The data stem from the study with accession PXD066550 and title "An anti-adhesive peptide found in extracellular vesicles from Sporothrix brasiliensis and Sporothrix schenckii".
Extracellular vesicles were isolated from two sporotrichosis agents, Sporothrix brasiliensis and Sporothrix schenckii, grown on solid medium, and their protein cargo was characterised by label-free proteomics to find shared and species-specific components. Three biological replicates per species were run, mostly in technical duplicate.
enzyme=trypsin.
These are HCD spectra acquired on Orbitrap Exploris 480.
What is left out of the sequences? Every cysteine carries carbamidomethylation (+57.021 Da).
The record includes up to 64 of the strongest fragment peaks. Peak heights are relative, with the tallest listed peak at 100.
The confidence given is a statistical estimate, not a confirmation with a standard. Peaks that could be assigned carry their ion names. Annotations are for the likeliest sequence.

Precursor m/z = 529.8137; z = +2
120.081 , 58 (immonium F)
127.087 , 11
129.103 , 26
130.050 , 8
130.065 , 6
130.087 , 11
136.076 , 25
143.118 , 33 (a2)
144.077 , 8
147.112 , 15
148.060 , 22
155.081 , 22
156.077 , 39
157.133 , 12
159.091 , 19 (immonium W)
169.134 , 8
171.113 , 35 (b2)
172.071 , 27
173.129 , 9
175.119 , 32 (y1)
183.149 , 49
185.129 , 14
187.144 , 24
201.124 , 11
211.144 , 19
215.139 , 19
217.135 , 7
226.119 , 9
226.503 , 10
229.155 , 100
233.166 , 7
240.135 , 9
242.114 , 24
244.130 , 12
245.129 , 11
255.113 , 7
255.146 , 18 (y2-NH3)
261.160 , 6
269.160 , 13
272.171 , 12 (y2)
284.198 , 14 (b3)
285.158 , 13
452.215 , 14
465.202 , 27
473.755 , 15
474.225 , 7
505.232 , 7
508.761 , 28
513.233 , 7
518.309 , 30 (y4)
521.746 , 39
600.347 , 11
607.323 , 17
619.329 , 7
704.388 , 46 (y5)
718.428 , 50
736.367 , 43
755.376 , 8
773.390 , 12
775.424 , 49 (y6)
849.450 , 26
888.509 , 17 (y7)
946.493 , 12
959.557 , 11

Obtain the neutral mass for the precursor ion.
1057.613 Da [(m/z − 1.00728) × 2].

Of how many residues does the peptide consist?
It contains 9 residues.

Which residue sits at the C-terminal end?
R = arginine.

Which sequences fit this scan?
VAIAWFVPR (99%)